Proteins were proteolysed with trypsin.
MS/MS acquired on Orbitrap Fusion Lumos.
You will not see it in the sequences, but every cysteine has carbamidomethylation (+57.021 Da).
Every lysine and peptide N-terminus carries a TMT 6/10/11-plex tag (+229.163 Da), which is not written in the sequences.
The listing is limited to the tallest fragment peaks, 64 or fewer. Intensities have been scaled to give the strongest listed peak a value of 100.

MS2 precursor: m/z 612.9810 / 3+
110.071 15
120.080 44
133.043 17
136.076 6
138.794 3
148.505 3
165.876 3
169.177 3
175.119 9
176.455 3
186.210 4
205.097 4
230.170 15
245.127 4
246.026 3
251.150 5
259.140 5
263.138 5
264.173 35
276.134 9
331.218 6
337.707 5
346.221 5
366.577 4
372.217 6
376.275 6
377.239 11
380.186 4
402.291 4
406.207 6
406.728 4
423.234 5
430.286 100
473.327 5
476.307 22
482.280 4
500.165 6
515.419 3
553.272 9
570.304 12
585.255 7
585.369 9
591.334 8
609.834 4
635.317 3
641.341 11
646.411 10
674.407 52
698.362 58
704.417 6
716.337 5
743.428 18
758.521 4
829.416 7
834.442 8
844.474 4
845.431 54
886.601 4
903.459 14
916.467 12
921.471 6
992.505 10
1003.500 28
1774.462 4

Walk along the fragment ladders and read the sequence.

For precursor m/z 612.9810 and charge 3+: neutral mass 1835.921 Da.

y ions: C-terminus first, starting mass water plus a proton (19.018):
y1 175.119: +156.101 = R
y3 423.234: +248.115 = a mass that would fit F + T
y4 570.304: +147.070 = F
y5 641.341: +71.037 = A
y6 698.362: +57.021 = G
y7 845.431: +147.069 = F
y8 916.467: +71.036 = A
y9 1003.500: +87.033 = S
From the last y ion to the whole peptide (MH+): 833.43 = an unresolved gap

Starting from a proton (1.007), the b series reads from the N-terminus:
b1 331.218: +330.211 = T with the terminal +229.16
b2 430.286: +99.068 = V
b4 674.407: +244.121 = a mass that would fit F + P, or L/I + M
b5 834.442: +160.035 = C(+57.02)
b6 921.471: +87.029 = S
b7 992.505: +71.034 = A

The steps fix TV{244.121}CSAFGAF{248.115}R, where a mass stands for residues that they leave open.

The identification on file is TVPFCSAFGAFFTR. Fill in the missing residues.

- PF: calculated 244.121, observed 244.121
- FT: calculated 248.116, observed 248.115
The peptide's calculated mass is 1835.923 Da.

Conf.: 0.99
What each peak is:
| m/z | ion |
|---|---|
| 430.286 | b2 |
| 698.362 | y6 |
| 845.431 | y7 |
| 674.407 | b4 |
| 120.080 | imm F |
| 1003.500 | y9 |
| 133.043 | imm C(cam) |
| 230.170 | intact tag |
| 903.459 | b6-H2O |
| 570.304 | y4 |
| 916.467 | y8 |
| 641.341 | y5 |
| 646.411 | a4 |
| 992.505 | b7 |
| 175.119 | y1 |
| 553.272 | y4-NH3 |
| 276.134 | internal AFG |
| 834.442 | b5 |
| 406.207 | y3-NH3 |
| 921.471 | b6 |
| 331.218 | b1 |
| 259.140 | y2-NH3 |
| 423.234 | y3 |
| 402.291 | a2 |
| 245.127 | internal PF |
| 205.097 | internal FG |